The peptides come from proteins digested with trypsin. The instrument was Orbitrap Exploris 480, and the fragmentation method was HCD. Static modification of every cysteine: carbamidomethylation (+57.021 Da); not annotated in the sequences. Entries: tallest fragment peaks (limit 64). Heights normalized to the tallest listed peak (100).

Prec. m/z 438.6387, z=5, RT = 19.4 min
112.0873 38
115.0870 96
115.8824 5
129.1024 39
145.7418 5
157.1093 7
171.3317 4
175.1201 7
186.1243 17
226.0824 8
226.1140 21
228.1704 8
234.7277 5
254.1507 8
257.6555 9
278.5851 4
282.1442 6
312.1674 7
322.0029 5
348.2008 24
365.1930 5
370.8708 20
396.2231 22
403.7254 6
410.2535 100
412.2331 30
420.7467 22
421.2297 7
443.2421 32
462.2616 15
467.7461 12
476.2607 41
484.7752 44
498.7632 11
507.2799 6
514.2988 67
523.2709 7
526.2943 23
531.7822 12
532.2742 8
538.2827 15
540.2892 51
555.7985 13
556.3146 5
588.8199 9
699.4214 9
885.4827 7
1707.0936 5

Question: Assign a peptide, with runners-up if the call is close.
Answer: IGRRPDQQQPQGEGKPIER
Conf.: 0.99
Also possible: none close

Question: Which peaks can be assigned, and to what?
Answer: 112.09 [immonium R-NH3], 157.11 [y1-H2O+], 175.12 [y1+], 257.66 [y4++], 348.20 [b6++], 370.87 [y10+++], 403.73 [b7-NH3++], 412.23 [b7++], 443.24 [y8++], 467.75 [b8-NH3++], 476.26 [b8++], 498.76 [y9-NH3++], 507.28 [y9++], 514.30 [y4+], 531.78 [b9-NH3++], 540.29 [b9++], 555.80 [y10++], 588.82 [b10++], 699.42 [y6+], 885.48 [y8+]

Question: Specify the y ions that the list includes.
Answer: y1, y4, y6, y8, y9 and y10.

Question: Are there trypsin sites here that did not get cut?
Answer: Yes, 1; the enzyme did not cut after R3.